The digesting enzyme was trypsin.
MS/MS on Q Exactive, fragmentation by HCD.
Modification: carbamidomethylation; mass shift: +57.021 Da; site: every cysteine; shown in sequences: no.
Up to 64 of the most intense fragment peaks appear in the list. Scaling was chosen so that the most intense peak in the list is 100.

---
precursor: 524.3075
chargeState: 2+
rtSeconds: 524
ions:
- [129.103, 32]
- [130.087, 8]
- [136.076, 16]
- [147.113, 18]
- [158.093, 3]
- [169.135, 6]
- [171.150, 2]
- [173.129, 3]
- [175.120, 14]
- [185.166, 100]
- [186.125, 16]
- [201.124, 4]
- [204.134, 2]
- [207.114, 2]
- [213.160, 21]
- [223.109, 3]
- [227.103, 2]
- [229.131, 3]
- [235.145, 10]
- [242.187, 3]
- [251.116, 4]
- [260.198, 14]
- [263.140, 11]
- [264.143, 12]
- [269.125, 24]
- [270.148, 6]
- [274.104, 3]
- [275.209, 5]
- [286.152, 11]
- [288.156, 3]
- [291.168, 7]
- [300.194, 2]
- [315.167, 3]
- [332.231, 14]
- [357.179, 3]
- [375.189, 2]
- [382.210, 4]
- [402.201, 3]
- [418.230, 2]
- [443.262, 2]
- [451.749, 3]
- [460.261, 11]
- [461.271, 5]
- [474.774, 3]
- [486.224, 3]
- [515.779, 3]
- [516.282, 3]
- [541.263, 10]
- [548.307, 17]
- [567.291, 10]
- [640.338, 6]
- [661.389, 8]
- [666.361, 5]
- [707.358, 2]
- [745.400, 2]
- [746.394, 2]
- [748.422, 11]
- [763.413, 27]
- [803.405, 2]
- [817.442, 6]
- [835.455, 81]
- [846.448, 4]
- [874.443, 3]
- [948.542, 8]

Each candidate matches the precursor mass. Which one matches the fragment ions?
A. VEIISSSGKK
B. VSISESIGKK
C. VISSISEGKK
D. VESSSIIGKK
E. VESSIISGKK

Best fit: C
Matches (b and y ions) = 5 for A, 8 for B, 13 for C, 5 for D and 5 for E.

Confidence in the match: 0.99
Annotation:
147.113 y(1) +K
275.209 y(2) +K
332.231 y(3) +G
461.271 y(4) +E
548.307 y(5) +S
661.389 y(6) +I
748.422 y(7) +S
835.455 y(8) +S
418.230 y(8)++
948.542 y(9) +I
474.774 y(9)++
213.160 b(2) +VI
300.194 b(3) +S
129.103 y(1)-H2O
130.087 y(1)-NH3
443.262 y(4)-H2O
817.442 y(8)-H2O
185.166 a(2)
173.129 internal IS-CO
186.125 internal GK
201.124 internal IS
270.148 internal ISS-H2O
274.104 internal SEG
288.156 internal ISS
315.167 internal EGK
375.189 internal SSIS
402.201 internal SEGK